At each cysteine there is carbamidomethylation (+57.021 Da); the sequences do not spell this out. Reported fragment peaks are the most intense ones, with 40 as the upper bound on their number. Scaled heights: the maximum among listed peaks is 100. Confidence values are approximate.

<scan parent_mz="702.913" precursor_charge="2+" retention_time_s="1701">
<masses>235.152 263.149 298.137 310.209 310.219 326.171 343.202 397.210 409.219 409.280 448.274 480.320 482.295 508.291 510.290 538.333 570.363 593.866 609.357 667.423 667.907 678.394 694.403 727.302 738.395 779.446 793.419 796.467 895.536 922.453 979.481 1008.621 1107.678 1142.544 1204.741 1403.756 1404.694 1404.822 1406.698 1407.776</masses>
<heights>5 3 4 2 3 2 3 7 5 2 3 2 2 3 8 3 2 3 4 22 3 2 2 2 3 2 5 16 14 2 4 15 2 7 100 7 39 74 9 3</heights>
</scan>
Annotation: 1204.741 (y11); 1404.822 (p); 667.423 (y6); 796.467 (y7); 1008.621 (y9); 895.536 (y8); 510.290 (b5); 397.210 (b4); 609.357 (b6); 298.137 (b3); 593.866 (y11-H2O^2); 343.202 (y3); 738.395 (b7); 448.274 (y8^2); 326.171 (int. EPV); 482.295 (a5); 310.209 (int. PVL); 694.403 (p-NH3^2); 779.446 (y7-NH3); 409.280 (int. PVLV); 570.363 (y5); 1107.678 (y10)
ID: AEPVLVEPVKAPR, 99%
Modifications: none
Formula: C64H109N17O18
Monoisotopic mass: 1403.8136 Da
Matched intensity: 74%
From protein: Sec-independent protein translocase protein TatB (tatB, B8GX56)
Residues: 151-163
Protein's organism: Caulobacter vibrioides
Measured neutral mass: 1403.811 Da
Specificity: one end was not made by the enzyme

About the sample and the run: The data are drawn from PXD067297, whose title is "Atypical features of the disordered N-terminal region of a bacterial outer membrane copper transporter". Material from Caulobacter vibrioides NA1000 was analysed. Sample details: strain: NA1000; medium: PYE. The protein sample was treated with trypsin for digestion. Run on timsTOF Pro.